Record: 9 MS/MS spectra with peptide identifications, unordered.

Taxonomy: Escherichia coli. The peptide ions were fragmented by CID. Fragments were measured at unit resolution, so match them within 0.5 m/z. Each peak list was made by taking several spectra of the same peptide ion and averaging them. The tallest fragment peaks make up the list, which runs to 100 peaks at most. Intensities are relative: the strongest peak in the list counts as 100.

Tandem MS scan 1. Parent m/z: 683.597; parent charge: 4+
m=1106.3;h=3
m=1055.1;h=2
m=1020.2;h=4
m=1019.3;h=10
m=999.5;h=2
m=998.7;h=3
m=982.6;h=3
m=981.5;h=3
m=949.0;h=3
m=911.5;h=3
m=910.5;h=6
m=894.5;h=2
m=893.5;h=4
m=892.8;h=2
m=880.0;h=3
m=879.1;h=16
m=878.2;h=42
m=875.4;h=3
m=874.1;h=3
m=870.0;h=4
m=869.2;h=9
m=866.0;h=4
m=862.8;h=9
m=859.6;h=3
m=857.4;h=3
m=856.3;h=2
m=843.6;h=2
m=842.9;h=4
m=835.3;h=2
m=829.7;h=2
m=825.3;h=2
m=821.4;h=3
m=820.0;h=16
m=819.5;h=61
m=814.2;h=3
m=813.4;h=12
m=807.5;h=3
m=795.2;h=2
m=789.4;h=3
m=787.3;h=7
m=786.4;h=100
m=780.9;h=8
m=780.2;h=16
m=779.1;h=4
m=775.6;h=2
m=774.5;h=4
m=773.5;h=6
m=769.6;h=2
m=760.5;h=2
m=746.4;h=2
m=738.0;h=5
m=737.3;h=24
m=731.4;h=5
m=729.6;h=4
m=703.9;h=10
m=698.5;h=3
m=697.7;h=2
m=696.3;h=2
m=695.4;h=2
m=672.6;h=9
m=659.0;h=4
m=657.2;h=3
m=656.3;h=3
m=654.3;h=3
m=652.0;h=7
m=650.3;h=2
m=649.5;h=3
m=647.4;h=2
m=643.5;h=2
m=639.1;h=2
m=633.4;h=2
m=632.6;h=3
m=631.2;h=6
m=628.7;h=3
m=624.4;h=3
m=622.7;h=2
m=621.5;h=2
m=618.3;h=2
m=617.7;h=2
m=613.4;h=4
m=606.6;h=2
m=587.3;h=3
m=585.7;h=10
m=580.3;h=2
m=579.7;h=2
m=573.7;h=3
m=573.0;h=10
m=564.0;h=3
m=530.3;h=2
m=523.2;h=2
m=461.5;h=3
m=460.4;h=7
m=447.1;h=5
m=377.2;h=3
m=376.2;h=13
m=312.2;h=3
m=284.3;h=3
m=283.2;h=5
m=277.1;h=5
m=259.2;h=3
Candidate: M[+15.9949]EVFTAPGKPTVVVDYAHTPDALEK
Confidence in the match: near certain
Calculated monoisotopic mass: 2730.3575 Da | Bond coverage: 12 of 24 | Protein: UDP-N-acetylmuramoyl-L-alanyl-D-glutamate--2,6-diaminopimelate ligase (murE, P22188)
Peak annotations: 277.1 [b2] | 376.2 [b3] | 377.2 [b3 M+1] | 460.4 [y4] | 461.5 [y4 M+1] | 523.2 [b4] | 573.0 [y10^2] | 585.7 [y16^3] | 624.4 [b5] | 672.6 [y6] | 695.4 [b6] | 737.3 [b14^2 or y21^3] | 773.5 [y7] | 786.4 [y22^3] | 819.5 [y23^3 or b23^3] | 869.2 [y16-H2O^2] | 878.2 [y16^2] | 910.5 [y8] | 981.5 [y9] | 1019.3 [y19^2]

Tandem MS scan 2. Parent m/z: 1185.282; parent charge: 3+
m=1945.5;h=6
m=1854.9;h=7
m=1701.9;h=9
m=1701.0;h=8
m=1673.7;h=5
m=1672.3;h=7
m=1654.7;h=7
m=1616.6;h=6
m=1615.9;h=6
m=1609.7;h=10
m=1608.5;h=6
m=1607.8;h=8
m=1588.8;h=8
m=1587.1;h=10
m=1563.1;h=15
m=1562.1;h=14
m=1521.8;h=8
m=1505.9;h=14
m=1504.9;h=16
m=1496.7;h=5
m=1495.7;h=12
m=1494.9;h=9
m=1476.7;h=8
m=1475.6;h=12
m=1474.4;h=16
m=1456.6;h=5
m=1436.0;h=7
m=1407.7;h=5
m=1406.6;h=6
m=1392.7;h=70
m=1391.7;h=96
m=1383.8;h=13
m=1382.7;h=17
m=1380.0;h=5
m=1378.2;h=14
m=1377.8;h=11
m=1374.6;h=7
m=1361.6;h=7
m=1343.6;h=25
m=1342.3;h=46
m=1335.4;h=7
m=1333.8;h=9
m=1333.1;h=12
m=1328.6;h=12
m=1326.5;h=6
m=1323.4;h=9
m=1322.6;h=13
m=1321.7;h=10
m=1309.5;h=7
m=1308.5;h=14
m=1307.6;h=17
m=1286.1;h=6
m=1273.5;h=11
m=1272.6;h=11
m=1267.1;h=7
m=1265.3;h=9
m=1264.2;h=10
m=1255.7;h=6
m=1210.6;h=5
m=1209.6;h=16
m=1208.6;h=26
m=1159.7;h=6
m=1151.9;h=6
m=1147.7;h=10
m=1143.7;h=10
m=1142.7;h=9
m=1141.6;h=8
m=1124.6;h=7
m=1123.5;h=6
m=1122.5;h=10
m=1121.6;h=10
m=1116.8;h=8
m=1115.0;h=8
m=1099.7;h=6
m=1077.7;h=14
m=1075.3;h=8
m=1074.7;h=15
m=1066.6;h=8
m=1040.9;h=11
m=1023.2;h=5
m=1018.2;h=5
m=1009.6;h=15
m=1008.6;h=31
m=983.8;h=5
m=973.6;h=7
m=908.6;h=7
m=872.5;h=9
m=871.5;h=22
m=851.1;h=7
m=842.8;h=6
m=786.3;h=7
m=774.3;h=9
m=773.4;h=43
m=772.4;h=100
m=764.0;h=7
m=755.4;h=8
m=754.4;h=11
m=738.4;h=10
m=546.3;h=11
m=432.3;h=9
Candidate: LPLGNATQVQHLSDLLNMSDVVSLHVPENPSTK
Confidence in the match: near certain
Calculated monoisotopic mass: 3552.8246 Da | Bond coverage: 20 of 32 | Protein: D-3-phosphoglycerate dehydrogenase (serA, P0A9T0)
Peak annotations: 432.3 [y4] | 546.3 [y5] | 754.4 [y7-H2O] | 772.4 [y7] | 773.4 [y7 M+1] | 851.1 [b16^2] | 871.5 [y8] | 872.5 [y8 M+1] | 973.6 [b18^2] | 1008.6 [y9] | 1009.6 [y9 M+1] | 1040.9 [y19^2] | 1074.7 [b20^2] | 1077.7 [y30^3] | 1121.6 [y10] | 1141.6 [y21^2 or b11-H2O] | 1147.7 [y32^3] | 1159.7 [b11] | 1208.6 [y11] | 1209.6 [y11 M+1] | 1255.7 [b12-NH3] | 1272.6 [b12] | 1273.5 [b24^2] | 1307.6 [y12] | 1308.5 [y12 M+1] | 1321.7 [y24-H2O^2] | 1342.3 [b25^2] | 1382.7 [b26-H2O^2] | 1391.7 [b26^2] | 1406.6 [y13] | 1407.7 [y13 M+1] | 1494.9 [y27^2] | 1504.9 [b28^2] | 1521.8 [y14] | 1562.1 [b29^2] | 1587.1 [y29^2] | 1615.9 [y30^2] | 1672.3 [y31^2] | 1701.0 [b16] | 1701.9 [b16 M+1]

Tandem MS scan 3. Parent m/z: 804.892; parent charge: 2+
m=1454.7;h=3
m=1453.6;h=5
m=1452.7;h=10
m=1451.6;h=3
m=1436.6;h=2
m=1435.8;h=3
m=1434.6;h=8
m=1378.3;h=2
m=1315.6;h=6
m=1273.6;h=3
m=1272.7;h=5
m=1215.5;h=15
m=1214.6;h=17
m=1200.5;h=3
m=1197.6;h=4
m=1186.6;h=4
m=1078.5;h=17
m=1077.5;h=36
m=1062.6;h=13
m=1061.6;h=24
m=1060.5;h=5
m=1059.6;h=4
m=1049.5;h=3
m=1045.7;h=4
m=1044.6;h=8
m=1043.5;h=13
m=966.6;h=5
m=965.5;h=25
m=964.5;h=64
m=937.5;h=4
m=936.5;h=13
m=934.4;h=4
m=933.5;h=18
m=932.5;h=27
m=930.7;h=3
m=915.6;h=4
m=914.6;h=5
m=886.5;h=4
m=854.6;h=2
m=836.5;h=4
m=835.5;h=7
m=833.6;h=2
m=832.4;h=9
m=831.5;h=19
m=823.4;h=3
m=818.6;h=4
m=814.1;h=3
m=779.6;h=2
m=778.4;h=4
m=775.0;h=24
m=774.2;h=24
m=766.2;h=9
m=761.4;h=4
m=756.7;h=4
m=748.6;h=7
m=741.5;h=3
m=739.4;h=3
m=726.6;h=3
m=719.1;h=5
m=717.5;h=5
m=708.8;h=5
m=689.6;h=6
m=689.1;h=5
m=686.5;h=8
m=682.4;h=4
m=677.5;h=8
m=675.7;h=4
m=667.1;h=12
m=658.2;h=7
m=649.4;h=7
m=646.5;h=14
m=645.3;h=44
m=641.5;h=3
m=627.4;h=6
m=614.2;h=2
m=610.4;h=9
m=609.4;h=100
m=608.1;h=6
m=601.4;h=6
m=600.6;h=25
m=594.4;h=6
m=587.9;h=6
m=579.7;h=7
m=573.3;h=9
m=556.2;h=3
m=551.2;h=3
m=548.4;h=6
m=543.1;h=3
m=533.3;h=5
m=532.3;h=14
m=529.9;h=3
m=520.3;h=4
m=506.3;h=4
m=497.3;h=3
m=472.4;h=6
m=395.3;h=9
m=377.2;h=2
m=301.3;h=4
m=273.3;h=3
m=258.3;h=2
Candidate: IYDRETGEIHYGR
Confidence in the match: near certain
Calculated monoisotopic mass: 1607.7692 Da | Bond coverage: 10 of 12 | Protein: 2,3,4,5-tetrahydropyridine-2,6-dicarboxylate N-succinyltransferase (dapD, P0A9D8)
Peak annotations: 377.2 [y3-H2O] | 395.3 [y3] | 520.3 [a4] | 532.3 [y4] | 533.3 [y4 M+1] | 548.4 [b4] | 600.6 [y10-H2O^2] | 609.4 [y10^2] | 627.4 [y5-H2O] | 645.3 [y5] | 649.4 [a5] | 667.1 [y11^2] | 677.5 [b5] | 761.4 [b6-NH3] | 774.2 [y6] | 778.4 [b6] | 779.6 [b6 M+1] | 831.5 [y7] | 832.4 [y7 M+1] | 835.5 [b7] | 836.5 [b7 M+1] | 932.5 [y8] | 933.5 [y8 M+1] | 936.5 [a8] | 964.5 [b8] | 965.5 [b8 M+1] | 1043.5 [y9-H2O] | 1044.6 [y9-H2O M+1] | 1059.6 [b9-H2O] | 1060.5 [b9-NH3] | 1061.6 [y9] | 1062.6 [y9 M+1] | 1077.5 [b9] | 1078.5 [b9 M+1] | 1197.6 [b10-NH3] | 1214.6 [b10] | 1215.5 [b10 M+1] | 1315.6 [y11-NH3] | 1434.6 [b12]

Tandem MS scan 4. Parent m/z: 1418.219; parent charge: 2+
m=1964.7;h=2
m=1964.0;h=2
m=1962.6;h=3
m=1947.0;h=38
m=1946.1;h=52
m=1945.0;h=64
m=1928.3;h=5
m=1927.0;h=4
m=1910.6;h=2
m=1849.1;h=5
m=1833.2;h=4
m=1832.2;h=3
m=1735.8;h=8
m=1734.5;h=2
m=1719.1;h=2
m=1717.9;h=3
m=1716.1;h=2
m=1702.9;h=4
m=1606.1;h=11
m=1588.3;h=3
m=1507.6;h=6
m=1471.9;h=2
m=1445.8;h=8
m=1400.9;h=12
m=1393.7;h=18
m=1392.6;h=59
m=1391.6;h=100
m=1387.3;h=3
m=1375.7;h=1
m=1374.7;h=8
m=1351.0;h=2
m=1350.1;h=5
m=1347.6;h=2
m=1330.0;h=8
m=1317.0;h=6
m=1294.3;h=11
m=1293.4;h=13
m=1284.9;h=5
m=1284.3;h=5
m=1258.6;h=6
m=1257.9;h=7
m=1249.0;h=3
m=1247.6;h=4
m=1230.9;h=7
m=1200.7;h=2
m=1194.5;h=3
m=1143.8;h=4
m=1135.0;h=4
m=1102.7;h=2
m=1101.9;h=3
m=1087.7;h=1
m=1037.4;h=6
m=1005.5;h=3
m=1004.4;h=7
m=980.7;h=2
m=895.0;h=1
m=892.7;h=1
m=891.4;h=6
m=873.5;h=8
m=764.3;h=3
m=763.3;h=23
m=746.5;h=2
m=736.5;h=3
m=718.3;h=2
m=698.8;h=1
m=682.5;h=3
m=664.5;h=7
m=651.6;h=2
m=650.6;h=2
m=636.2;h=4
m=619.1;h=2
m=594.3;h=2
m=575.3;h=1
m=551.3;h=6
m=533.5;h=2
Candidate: HIAGGDLVKPIEVDGSNEMGQLAESLR
Confidence in the match: near certain
Calculated monoisotopic mass: 2834.4233 Da | Bond coverage: 15 of 26 | Protein: Methyl-accepting chemotaxis protein I (tsr, P02942)
Peak annotations: 551.3 [b6] | 575.3 [y5] | 664.5 [b7] | 763.3 [b8] | 764.3 [b8 M+1] | 873.5 [y8 or b9-H2O] | 891.4 [b9] | 1004.4 [y9] | 1005.5 [y9 M+1] | 1101.9 [b11] | 1200.7 [y22^2] | 1230.9 [b12] | 1247.6 [y11] | 1257.9 [y24^2] | 1293.4 [y25^2] | 1330.0 [b13] | 1374.7 [y13-NH3] | 1375.7 [y13-NH3 M+1] | 1391.6 [y13] | 1392.6 [y13 M+1] | 1606.1 [y15] | 1702.9 [b17] | 1717.9 [y16-NH3] | 1719.1 [y16-NH3 M+1] | 1832.2 [b18] | 1833.2 [b18 M+1] | 1927.0 [y18-H2O] | 1945.0 [y18] | 1946.1 [y18 M+1]

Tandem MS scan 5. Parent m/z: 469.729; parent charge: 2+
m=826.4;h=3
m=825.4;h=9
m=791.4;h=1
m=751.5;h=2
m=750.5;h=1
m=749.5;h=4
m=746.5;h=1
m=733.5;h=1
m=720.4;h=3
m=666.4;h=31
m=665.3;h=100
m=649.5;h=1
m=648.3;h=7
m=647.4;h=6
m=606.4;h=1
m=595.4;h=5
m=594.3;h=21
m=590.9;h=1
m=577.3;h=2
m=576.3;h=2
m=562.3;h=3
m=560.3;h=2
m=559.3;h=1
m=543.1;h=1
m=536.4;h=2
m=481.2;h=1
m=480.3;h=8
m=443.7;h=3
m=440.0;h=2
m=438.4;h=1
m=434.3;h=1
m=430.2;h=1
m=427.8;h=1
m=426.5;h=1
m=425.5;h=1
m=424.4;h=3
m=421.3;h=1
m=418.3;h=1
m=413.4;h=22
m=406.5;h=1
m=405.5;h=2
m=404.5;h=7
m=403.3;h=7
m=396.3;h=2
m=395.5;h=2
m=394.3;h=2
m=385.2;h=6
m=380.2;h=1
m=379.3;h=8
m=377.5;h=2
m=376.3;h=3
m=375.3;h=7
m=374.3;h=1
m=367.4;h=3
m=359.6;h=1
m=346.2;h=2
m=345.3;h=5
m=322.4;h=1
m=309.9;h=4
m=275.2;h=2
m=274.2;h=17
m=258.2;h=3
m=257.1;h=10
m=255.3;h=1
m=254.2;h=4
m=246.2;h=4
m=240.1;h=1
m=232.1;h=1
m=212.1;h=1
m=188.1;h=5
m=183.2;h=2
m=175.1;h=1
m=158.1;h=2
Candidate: LC[+57.0215]ANTGFR
Confidence in the match: near certain
Calculated monoisotopic mass: 937.4440 Da | Bond coverage: 5 of 7 | Protein: tRNA (cytidine(34)-2'-O)-methyltransferase (trmL, P0AGJ7)
Peak annotations: 246.2 [a2] | 257.1 [b2-NH3] | 274.2 [b2] | 345.3 [b3] | 379.3 [y3] | 380.2 [y3 M+1] | 413.4 [y7^2] | 480.3 [y4] | 481.2 [y4 M+1] | 576.3 [y5-H2O] | 594.3 [y5] | 595.4 [y5 M+1] | 647.4 [y6-H2O] | 648.3 [y6-NH3] | 665.3 [y6] | 666.4 [y6 M+1] | 825.4 [y7] | 826.4 [y7 M+1]

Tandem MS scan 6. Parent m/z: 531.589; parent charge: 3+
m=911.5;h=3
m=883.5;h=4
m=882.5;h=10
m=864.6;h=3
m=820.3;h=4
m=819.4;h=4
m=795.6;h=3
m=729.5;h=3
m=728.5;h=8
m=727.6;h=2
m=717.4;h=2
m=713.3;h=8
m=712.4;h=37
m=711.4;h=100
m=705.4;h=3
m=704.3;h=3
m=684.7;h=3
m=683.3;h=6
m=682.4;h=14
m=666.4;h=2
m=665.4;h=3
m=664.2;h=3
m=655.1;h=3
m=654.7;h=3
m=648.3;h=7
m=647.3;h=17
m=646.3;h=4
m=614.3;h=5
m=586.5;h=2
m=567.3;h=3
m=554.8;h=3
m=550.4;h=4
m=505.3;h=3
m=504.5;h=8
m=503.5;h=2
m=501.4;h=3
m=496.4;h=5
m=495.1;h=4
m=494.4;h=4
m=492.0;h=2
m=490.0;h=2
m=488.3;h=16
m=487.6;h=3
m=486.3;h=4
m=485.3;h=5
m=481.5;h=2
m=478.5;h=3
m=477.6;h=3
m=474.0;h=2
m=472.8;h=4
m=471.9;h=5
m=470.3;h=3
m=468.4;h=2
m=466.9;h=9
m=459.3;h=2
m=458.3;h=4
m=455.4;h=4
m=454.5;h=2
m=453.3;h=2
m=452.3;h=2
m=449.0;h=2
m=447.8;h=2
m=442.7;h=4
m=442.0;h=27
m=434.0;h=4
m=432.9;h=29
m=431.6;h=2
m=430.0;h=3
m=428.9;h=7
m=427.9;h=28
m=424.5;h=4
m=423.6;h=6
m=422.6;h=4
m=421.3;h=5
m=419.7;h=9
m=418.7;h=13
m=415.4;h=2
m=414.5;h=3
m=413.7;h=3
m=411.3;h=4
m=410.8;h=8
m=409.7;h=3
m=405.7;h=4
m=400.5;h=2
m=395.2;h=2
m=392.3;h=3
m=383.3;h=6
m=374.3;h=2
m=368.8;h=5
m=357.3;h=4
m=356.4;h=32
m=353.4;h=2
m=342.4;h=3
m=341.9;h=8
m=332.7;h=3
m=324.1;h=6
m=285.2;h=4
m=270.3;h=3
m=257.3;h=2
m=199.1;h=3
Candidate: HFKPGDTVPEM[+15.9949]YR
Confidence in the match: near certain
Calculated monoisotopic mass: 1591.7453 Da | Bond coverage: 6 of 12 | Protein: Nickel/cobalt homeostasis protein RcnB (rcnB, P64534)
Peak annotations: 285.2 [b2] | 356.4 [y5^2] | 432.9 [b8-H2O^2] | 442.0 [b8^2] | 485.3 [y3] | 567.3 [b5] | 614.3 [y4] | 682.4 [b6] | 683.3 [b6 M+1] | 711.4 [y5] | 712.4 [y5 M+1] | 882.5 [b8] | 883.5 [b8 M+1] | 911.5 [y7]

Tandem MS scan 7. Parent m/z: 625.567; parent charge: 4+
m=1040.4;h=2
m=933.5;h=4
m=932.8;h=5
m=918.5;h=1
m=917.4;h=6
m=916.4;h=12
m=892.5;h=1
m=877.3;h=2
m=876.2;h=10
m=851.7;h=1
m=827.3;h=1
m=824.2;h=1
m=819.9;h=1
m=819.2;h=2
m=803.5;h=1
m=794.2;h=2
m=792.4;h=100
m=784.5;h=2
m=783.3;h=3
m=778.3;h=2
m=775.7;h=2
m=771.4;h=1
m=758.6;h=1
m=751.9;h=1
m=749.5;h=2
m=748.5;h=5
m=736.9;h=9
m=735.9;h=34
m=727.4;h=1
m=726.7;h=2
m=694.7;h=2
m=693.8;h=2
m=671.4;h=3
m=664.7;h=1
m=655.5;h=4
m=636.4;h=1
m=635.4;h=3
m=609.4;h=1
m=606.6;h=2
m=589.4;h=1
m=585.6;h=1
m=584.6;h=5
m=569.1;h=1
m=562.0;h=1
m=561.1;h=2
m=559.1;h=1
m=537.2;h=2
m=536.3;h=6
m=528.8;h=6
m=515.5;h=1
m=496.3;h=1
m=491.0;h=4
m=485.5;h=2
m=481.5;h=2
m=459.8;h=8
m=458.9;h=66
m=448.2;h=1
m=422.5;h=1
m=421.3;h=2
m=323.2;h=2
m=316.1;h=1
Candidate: NC[+57.0215]GKPLHSAFNDEIPAIVDVFR
Confidence in the match: near certain
Calculated monoisotopic mass: 2498.2376 Da | Bond coverage: 7 of 21 | Protein: Gamma-aminobutyraldehyde dehydrogenase (patD, P77674)
Peak annotations: 421.3 [y3] | 458.9 [y8^2] | 536.3 [y4] | 537.2 [y4 M+1] | 635.4 [y5] | 636.4 [y5 M+1] | 671.4 [b12^2] | 735.9 [b13^2] | 748.5 [y6] | 749.5 [y6 M+1] | 783.3 [b14-H2O^2] | 792.4 [b14^2] | 876.2 [b16^2 or b8-H2O] | 916.4 [y8] | 917.4 [y8 M+1]

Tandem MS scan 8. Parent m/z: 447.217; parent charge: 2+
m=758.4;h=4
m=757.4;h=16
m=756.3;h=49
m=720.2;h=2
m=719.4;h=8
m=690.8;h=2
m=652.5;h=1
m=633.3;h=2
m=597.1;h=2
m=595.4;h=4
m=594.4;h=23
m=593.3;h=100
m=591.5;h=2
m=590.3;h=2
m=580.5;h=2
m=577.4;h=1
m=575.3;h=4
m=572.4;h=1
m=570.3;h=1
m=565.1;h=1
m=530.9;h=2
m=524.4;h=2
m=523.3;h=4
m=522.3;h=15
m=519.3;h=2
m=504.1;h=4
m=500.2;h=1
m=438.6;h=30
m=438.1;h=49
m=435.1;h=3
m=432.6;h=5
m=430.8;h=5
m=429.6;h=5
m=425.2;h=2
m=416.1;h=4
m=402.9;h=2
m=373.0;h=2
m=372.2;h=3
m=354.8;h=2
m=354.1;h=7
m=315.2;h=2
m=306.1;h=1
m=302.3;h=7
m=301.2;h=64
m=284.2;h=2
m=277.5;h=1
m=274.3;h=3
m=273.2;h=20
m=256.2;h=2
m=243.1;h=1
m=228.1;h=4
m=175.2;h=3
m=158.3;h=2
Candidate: HYAAFER
Confidence in the match: near certain
Calculated monoisotopic mass: 892.4192 Da | Bond coverage: 5 of 6 | Protein: Lipopolysaccharide glucosyltransferase WaaG (waaG, P25740)
Peak annotations: 175.2 [y1] | 273.2 [a2] | 301.2 [b2] | 354.1 [b3-H2O] | 372.2 [b3] | 425.2 [b4-H2O] | 438.1 [precursor-H2O^2] | 522.3 [y4] | 523.3 [y4 M+1] | 575.3 [y5-H2O] | 590.3 [b5] | 593.3 [y5] | 594.4 [y5 M+1] | 719.4 [b6] | 756.3 [y6] | 757.4 [y6 M+1]

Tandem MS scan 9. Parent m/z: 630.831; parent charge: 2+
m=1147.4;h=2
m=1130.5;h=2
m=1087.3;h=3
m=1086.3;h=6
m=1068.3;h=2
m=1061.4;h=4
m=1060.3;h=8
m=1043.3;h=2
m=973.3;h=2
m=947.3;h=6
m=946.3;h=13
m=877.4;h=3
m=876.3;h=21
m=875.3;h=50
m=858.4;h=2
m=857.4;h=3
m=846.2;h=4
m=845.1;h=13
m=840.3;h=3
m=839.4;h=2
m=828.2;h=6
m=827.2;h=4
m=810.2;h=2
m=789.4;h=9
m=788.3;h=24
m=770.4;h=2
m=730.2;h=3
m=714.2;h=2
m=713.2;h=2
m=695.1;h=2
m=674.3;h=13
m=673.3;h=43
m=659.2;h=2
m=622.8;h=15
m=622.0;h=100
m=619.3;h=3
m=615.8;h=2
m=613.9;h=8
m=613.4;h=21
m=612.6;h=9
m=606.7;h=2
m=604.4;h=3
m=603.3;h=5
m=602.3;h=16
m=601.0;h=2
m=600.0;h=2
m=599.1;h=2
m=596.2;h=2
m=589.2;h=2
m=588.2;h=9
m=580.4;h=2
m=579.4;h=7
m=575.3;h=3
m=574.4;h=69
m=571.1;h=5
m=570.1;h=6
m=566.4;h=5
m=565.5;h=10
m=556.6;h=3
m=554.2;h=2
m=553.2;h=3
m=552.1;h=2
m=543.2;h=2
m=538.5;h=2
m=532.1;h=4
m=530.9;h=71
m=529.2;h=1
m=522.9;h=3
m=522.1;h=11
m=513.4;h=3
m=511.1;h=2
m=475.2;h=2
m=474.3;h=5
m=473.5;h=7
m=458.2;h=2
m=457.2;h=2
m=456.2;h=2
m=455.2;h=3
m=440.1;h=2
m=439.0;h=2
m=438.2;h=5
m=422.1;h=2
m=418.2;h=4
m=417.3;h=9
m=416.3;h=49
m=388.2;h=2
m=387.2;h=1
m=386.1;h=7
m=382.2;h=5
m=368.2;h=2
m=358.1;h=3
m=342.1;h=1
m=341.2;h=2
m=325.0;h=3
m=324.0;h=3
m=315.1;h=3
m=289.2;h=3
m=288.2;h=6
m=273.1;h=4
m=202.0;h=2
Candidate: ISNASDAADKLR
Confidence in the match: near certain
Calculated monoisotopic mass: 1259.6470 Da | Bond coverage: 11 of 11 | Protein: Chaperone protein HtpG (htpG, P0A6Z3)
Peak annotations: 288.2 [y2] | 315.1 [b3] | 358.1 [a4] | 386.1 [b4] | 387.2 [b4 M+1] | 416.3 [y3] | 417.3 [y3 M+1] | 455.2 [b5-H2O] | 530.9 [y10^2] | 570.1 [b6-H2O] | 574.4 [y11^2] | 588.2 [b6] | 589.2 [b6 M+1] | 602.3 [y5] | 603.3 [y5 M+1] | 622.0 [precursor-H2O^2] | 673.3 [y6] | 674.3 [y6 M+1] | 713.2 [b8-NH3] | 730.2 [b8] | 770.4 [y7-H2O] | 788.3 [y7] | 789.4 [y7 M+1] | 827.2 [b9-H2O] | 828.2 [b9-NH3] | 845.1 [b9] | 846.2 [b9 M+1] | 857.4 [y8-H2O] | 875.3 [y8] | 876.3 [y8 M+1] | 946.3 [y9] | 947.3 [y9 M+1] | 1060.3 [y10] | 1061.4 [y10 M+1] | 1086.3 [b11] | 1087.3 [b11 M+1]